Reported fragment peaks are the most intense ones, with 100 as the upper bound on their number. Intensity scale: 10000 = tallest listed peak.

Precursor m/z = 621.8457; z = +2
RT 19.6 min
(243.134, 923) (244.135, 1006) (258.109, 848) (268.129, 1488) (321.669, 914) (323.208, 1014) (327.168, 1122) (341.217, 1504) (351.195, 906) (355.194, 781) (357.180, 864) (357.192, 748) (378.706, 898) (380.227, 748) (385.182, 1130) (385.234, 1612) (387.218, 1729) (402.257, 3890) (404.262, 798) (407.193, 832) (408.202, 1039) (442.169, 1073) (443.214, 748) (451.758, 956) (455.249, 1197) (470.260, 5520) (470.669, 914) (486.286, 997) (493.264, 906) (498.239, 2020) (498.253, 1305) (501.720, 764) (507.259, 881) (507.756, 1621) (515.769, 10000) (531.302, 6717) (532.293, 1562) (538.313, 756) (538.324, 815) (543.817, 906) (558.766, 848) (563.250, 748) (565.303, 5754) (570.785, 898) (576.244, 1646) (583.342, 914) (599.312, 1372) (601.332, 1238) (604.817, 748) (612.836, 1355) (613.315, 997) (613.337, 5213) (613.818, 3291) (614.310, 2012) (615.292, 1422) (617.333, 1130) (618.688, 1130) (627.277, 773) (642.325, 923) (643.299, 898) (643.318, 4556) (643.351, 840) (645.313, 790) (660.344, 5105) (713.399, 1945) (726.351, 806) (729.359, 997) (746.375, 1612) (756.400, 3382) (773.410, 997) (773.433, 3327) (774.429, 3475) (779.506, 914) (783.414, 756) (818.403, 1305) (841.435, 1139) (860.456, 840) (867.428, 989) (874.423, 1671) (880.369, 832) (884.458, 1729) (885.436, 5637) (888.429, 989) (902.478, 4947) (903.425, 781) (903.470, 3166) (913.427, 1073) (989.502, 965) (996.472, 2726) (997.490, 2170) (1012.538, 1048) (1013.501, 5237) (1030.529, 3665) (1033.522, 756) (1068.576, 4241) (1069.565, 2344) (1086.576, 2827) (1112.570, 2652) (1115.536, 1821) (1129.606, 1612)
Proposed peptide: IVQEIEEARR - 99%
Mods: none
Theoretical neutral mass: 1241.6728 Da
Intensity explained: 54%
Bond coverage: 8 of 9
Neutral mass: 1241.677 Da
Peak assignments:
m/z 402.257: y3
m/z 531.302: y4
m/z 660.344: y5
m/z 773.433: y6
m/z 387.218: y6²⁺
m/z 902.478: y7
m/z 1030.529: y8
m/z 515.769: y8²⁺
m/z 1129.606: y9
m/z 565.303: y9²⁺
m/z 341.217: b3
m/z 470.260: b4
m/z 583.342: b5
m/z 841.435: b7
m/z 1068.576: b9
m/z 385.234: y3-NH3
m/z 642.325: y5-H2O
m/z 643.318: y5-NH3
m/z 321.669: y5-H2O²⁺
m/z 756.400: y6-NH3
m/z 378.706: y6-NH3²⁺
m/z 884.458: y7-H2O
m/z 885.436: y7-NH3
m/z 1013.501: y8-NH3
m/z 507.259: y8-NH3²⁺
m/z 1112.570: y9-NH3
m/z 323.208: b3-H2O
m/z 612.836: precursor-H2O²⁺
m/z 613.337: precursor-NH3²⁺
m/z 243.134: internal EI
m/z 258.109: internal QE
m/z 357.180: internal VQE
m/z 443.214: internal IEEA

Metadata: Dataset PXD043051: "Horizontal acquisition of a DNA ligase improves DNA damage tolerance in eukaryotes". The material is from Adineta vaga. Sample conditions: material: whole animal soluble protein extract. Protease: trypsin. What were the spectra measured on? timsTOF Pro.